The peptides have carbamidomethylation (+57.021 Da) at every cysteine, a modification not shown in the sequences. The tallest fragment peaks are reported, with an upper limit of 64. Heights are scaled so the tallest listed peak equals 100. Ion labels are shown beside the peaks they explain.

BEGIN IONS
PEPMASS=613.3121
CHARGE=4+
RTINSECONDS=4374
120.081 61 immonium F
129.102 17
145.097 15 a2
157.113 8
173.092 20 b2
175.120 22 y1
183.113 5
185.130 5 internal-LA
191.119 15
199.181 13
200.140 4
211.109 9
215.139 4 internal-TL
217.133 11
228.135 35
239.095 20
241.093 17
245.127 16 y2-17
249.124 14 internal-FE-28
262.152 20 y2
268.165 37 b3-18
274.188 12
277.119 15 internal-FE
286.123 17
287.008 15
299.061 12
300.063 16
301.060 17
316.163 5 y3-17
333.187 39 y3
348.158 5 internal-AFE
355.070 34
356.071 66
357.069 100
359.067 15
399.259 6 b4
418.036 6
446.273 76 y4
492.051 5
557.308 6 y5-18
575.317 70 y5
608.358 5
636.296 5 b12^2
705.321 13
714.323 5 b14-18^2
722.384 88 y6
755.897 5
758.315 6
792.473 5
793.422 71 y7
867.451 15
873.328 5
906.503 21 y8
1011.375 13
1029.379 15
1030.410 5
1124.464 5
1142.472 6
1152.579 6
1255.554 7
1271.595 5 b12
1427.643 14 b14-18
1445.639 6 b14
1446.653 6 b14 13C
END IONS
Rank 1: ATLIDGAYHDVDSSVLAFEIASR, confident, 99%
Formula: C108H168N28O37; Theoretical neutral mass: 2449.2125 Da; Intensity explained: 53%; Bonds covered: 12 of 22; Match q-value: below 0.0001; Stretches of unproven order: A1-T2, D5-D12

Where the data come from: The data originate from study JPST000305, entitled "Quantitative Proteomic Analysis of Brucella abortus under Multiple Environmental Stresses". Sample species: Brucella abortus. Experimental condition: strain: 104-M; material: cells. The digestion used trypsin. Recorded on Q Exactive.